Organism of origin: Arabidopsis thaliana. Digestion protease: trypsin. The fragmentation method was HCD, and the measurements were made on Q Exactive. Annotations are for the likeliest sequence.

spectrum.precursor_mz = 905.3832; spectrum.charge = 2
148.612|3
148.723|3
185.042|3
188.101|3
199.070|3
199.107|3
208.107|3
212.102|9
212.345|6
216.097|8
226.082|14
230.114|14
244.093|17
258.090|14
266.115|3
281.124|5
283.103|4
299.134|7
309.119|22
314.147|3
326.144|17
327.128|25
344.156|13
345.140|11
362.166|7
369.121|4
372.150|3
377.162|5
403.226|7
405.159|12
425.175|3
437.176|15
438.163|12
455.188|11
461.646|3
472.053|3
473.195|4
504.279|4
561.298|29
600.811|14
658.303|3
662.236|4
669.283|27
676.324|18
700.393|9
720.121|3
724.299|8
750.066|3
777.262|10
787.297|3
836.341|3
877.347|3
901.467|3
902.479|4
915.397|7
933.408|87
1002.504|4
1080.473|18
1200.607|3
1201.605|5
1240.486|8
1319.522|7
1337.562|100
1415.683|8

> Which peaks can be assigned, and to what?
403.23 = y4, 504.28 = y5 +T, 561.30 = y6 +G, 676.32 = y7 +N(+0.98), 933.41 = y9 +PC(+57.02), 1080.47 = y10 +F, 1337.56 = y12 +PC(+57.02), 669.28 = y12++, 244.09 = b2 +EN, 345.14 = b3 +T, 473.20 = b4 +Q, 877.35 = b7 +PC(+57.02)F, 915.40 = y9-H2O, 724.30 = y13-H2O++, 226.08 = b2-H2O, 327.13 = b3-H2O, 455.19 = b4-H2O, 216.10 = a2, 212.10 = int TQ-H2O, 230.11 = int TQ, 258.09 = int PC(+57.02), 326.14 = int NTQ-H2O, 344.16 = int NTQ, 405.16 = int PC(+57.02)F, 662.24 = int PC(+57.02)FPC(+57.02), 777.26 = int PC(+57.02)FPC(+57.02)N(+0.98)

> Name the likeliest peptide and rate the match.
ENTQPC(+57.02)FPC(+57.02)N(+0.98)GTGAQK
Reliability: near certain, 99%